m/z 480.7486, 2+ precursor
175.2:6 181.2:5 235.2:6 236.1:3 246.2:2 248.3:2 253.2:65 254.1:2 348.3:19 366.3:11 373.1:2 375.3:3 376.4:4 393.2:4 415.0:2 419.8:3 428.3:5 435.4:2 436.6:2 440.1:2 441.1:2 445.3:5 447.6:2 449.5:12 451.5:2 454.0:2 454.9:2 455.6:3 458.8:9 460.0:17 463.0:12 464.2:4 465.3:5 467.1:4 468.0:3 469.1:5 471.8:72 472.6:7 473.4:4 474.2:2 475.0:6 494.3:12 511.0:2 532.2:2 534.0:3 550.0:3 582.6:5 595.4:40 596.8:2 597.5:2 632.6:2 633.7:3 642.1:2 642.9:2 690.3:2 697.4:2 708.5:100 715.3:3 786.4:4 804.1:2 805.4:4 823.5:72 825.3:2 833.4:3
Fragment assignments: {"175.2": "y1", "235.2": "b2-H2O", "246.2": "y2", "253.2": "b2", "348.3": "b3-H2O", "366.3": "b3", "375.3": "y3-H2O", "471.8": "p-H2O++", "494.3": "y4", "595.4": "y5", "708.5": "y6", "786.4": "b7", "805.4": "y7-H2O", "823.5": "y7"}
Top candidate: HDLTTFAR (0.99)
Modified residues: none
Precursor error: +0.2 ppm
Share of listed intensity explained: 69%
From protein: Uncharacterized protein (PAPYR_6440, A0ABQ8UF94)
Residues: 289-296
Neutral mass: 959.483 Da
Stretches of unproven order: T5-F6

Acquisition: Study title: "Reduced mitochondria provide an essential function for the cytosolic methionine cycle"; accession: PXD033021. The sample was sourced from Paratrimastix pyriformis. The protease used was trypsin. Instrument: Orbitrap Fusion, CID. Low-resolution MS/MS; allow 0.5 m/z on fragment masses.